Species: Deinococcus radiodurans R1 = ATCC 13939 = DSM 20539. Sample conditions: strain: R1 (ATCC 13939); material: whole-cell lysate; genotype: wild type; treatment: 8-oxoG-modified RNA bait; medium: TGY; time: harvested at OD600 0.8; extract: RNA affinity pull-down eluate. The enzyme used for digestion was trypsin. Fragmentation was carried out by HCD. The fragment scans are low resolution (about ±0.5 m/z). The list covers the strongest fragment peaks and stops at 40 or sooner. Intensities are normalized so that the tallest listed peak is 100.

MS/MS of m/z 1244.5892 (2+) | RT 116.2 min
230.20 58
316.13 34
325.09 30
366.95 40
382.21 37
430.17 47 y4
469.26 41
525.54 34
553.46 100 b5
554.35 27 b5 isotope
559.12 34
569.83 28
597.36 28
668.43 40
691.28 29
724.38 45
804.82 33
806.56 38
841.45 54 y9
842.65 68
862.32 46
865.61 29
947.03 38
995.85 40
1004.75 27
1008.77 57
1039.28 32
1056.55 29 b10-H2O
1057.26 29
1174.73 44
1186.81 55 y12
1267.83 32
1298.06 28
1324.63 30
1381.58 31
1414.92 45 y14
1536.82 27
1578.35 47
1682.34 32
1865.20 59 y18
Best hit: YGFNAATGEYVEDMVAAGIVDPAK [0.90]
Modified residues: none | Calculated monoisotopic mass: 2487.1628 Da | Precursor error: +0.4 ppm | Share of listed intensity explained: 26% | Bonds covered: 6 of 23 | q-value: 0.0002 | Protein: Chaperonin GroEL (groEL, Q9RWQ9) | Residues: 476-499 | Taxon: Deinococcus radiodurans | Residues whose order the peaks leave open: Y1-A5, T7-Y10, V11-E12, D13-V15, A16-V20, D21-K24